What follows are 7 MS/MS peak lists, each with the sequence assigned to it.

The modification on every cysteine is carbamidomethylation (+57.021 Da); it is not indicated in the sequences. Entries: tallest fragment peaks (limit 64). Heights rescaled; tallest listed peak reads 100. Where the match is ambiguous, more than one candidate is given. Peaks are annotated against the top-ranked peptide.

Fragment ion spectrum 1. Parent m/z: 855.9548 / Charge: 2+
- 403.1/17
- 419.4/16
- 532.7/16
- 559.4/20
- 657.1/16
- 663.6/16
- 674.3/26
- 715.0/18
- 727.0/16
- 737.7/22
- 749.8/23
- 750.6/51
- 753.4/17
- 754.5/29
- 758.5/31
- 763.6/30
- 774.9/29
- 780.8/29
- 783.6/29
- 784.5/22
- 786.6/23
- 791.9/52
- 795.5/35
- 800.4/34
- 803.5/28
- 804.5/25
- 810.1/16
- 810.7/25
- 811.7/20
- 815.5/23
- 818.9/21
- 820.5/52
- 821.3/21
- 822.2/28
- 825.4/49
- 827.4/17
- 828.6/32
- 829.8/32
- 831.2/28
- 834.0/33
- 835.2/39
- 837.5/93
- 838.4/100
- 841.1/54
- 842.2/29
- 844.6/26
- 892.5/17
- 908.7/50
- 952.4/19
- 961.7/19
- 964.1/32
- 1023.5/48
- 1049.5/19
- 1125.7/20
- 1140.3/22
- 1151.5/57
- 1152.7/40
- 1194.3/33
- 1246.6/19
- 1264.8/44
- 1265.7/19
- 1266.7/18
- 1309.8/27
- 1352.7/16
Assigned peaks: y9 (1151.5), y7 (908.7), y8 (1023.5), y10 (1264.8), y9 iso1 (1152.7), b7 (803.5), b7-17 (786.6), y10 iso1 (1265.7), y10-18 (1246.6), y3 (403.1), a4 (419.4)
Putative peptide: IVAYLKDFNEDQKK 90%
Molecular formula: C78H123N19O24; Cleavages seen: 5 of 13; Order not fixed by the main ion series: I1-Y4, F8-D11, Q12-K14

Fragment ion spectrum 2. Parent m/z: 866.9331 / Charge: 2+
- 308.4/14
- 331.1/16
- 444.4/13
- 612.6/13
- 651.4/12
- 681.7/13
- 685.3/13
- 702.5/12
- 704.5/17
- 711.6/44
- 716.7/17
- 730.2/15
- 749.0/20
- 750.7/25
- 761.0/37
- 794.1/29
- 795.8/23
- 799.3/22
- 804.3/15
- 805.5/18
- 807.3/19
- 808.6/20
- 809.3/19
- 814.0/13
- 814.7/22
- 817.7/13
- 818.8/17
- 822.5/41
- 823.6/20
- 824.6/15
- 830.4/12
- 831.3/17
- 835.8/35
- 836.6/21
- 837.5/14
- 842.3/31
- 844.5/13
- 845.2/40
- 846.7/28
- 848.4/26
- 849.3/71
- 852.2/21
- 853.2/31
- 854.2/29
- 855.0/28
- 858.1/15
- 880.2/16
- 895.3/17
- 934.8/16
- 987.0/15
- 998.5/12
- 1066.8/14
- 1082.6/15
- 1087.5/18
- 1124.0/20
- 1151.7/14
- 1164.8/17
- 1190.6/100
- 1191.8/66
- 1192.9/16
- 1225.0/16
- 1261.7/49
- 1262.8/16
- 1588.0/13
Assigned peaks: y11 (1190.6), y11 iso1 (1191.8), y12 (1261.7), y13^2 (711.6), y14^2 (761.0), y12 iso1 (1262.8), b11 (1082.6), precursor-18^2 (858.1), y15^2 (817.7), a4 (444.4), y5 (651.4)
Putative peptide: VLVCAPSNAAVDELM[Oxidation]K 90%
Molecular formula: C73H125N19O25S2; Cleavages seen: 6 of 15; Order not fixed by the main ion series: P6-V11, D12-K16

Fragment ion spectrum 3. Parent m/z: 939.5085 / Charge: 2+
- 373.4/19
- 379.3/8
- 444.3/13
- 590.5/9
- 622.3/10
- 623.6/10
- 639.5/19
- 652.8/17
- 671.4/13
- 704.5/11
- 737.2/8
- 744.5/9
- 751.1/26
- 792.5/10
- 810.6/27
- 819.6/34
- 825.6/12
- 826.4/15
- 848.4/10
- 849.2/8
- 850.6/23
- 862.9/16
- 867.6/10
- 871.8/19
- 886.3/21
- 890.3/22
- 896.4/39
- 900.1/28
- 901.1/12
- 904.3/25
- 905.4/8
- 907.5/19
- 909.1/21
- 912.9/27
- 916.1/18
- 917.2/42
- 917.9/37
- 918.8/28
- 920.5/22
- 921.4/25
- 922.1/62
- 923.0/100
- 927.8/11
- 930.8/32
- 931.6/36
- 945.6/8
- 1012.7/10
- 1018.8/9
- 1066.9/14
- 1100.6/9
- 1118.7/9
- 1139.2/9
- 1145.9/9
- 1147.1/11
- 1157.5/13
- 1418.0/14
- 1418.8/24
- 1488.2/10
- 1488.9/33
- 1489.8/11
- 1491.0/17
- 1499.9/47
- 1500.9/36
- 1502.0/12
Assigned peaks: y13 (1499.9), y13 iso1 (1500.9), b13-17 (1488.9), precursor-18^2 (930.8), y3 (373.4), y4 (444.3), b10-17 (1157.5), y6 (704.5), b13-17 iso1 (1489.8), b3 (379.3)
Putative peptide: QLHPKENDLVFLAPEK 90%
Molecular formula: C86H136N22O25; Cleavages seen: 4 of 15; Order not fixed by the main ion series: Q1-H3, P4-V10, F11-L12, P14-K16

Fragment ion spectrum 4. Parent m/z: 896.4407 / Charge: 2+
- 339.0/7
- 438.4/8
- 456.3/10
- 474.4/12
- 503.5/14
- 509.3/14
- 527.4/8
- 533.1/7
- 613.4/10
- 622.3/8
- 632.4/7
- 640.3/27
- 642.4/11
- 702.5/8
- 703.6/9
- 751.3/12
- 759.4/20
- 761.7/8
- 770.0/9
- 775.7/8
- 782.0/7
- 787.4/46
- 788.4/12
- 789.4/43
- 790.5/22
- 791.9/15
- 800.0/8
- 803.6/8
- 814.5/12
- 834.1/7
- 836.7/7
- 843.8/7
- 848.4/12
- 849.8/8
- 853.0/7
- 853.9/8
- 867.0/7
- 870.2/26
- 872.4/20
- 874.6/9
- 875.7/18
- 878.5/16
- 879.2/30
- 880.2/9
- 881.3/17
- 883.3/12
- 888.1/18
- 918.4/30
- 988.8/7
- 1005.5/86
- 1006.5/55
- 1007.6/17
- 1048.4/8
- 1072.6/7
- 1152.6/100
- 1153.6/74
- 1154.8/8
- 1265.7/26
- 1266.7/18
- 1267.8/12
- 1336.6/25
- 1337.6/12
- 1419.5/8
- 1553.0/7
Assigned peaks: y10 (1152.6), y9 (1005.5), y10 iso1 (1153.6), y9 iso1 (1006.5), b7 (787.4), y7 (789.4), y8 (918.4), b6 (640.3), y11 (1265.7), y12 (1336.6), y7 iso1 (790.5), a7 (759.4), y11 iso1 (1266.7), y9^2 or y4 (503.5), b5-18 (509.3), b7 iso1 (788.4), y12 iso1 (1337.6), y5-18 (613.4), b4 (456.3), b8 (874.6), y6 (702.5), b6-18 (622.3), b5 (527.4), b10-18 (1072.6)
Putative peptide: [Gln->pyro-Glu]-QKSEALFSESAQEQVK 99%
Molecular formula: C77H122N20O29; Cleavages seen: 7 of 15; Order not fixed by the main ion series: Q1-E4, A11-K16

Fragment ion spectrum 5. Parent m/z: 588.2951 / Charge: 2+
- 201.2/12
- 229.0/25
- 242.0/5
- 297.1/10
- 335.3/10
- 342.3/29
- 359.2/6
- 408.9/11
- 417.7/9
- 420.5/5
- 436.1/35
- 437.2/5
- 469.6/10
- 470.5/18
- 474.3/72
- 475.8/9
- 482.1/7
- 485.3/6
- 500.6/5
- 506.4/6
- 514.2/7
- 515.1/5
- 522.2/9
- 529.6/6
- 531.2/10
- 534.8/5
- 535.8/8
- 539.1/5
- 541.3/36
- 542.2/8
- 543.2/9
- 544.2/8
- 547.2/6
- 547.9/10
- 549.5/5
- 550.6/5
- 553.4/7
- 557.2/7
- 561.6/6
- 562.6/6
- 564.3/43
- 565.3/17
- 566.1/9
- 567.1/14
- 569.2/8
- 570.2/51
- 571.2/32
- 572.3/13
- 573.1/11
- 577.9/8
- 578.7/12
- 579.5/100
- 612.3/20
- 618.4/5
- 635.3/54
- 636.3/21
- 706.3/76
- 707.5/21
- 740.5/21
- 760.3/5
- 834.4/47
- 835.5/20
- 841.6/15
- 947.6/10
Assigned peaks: precursor-18^2 (579.5), y6 (706.3), y8^2 (474.3), y5 (635.3), y7 (834.4), y4 (564.3), b5 (541.3), y3 (436.1), b3 (342.3), b2 (229.0), b7 (740.5), y6 iso1 (707.5), y5 iso1 (636.3), y7 iso1 (835.5), b6 (612.3), b4 (470.5), y4 iso1 (565.3), b8 (841.6), a2 (201.2), y2 (335.3), y8 (947.6), y7^2 (417.7), b5 iso1 (542.2), y4-17 (547.2), y3 iso1 (437.2), y5-17 (618.4)
Putative peptide: DLLQAAQTCR 99%
Molecular formula: C47H82N16O17S; Cleavages seen: 7 of 9; Order not fixed by the main ion series: D1-L2, C9-R10

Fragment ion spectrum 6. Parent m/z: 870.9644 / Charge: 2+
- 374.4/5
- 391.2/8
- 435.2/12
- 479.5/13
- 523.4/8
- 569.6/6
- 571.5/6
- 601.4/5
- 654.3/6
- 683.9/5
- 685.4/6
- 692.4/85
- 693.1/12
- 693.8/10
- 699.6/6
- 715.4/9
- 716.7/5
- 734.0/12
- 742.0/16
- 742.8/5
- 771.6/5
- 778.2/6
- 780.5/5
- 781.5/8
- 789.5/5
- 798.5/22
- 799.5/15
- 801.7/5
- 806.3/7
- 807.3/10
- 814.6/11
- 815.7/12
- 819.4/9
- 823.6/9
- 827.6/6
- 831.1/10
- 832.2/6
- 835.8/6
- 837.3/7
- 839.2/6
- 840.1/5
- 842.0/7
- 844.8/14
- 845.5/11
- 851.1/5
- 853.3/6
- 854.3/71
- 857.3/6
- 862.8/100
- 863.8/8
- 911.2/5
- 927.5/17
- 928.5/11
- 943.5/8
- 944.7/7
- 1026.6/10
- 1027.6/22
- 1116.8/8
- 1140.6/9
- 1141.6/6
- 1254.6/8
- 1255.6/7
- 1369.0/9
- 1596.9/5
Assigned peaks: b7 (798.5), b8 (927.5), y7 (814.6), b8 iso1 (928.5), b9 (1026.6), b10 (1140.6), y6 (715.4), y8 (943.5), b7-17 (781.5), b10 iso1 (1141.6), y3 (374.4), y5 (601.4), b7-18 (780.5)
Putative peptide: ENDARLVEVNLNNIK 99%
Molecular formula: C73H125N23O26; Cleavages seen: 5 of 14; Order not fixed by the main ion series: E1-V7, L11-N12, N13-K15

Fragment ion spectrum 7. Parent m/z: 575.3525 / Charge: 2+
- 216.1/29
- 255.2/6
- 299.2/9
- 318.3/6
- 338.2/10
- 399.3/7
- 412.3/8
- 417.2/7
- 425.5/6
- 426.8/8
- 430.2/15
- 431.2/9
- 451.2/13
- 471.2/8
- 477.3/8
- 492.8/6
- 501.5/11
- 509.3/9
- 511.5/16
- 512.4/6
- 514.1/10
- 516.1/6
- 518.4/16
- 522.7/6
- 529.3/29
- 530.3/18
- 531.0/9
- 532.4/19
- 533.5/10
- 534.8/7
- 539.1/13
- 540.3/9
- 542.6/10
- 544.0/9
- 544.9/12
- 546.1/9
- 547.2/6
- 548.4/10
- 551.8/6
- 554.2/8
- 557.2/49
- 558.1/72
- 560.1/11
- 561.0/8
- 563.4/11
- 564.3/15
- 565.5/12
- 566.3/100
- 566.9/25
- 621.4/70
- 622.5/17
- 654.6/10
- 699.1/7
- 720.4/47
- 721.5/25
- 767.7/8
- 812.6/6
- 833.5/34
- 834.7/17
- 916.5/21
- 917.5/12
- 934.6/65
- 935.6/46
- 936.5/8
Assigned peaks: precursor-18^2 (566.3), y5 (621.4), y8 (934.6), y6 (720.4), y8 iso1 (935.6), y7 (833.5), b5 (529.3), b2 (216.1), y6 iso1 (721.5), y8-18 (916.5), y7 iso1 (834.7), y5 iso1 (622.5), b4 (430.2), y4 (564.3), y3 (451.2), y2 (338.2), b3-18 (299.2), b4-18 (412.3), y7^2 (417.2), b8 (812.6)
Putative peptide: SKTIVGLLYR 99%
Molecular formula: C53H92N14O14; Cleavages seen: 7 of 9; Order not fixed by the main ion series: S1-K2, Y9-R10

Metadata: In terms of species, the sample is from Mus musculus. Protease for the digest: trypsin. Spectrometer: LTQ Orbitrap. Fragments were measured at unit resolution, so match them within 0.5 m/z.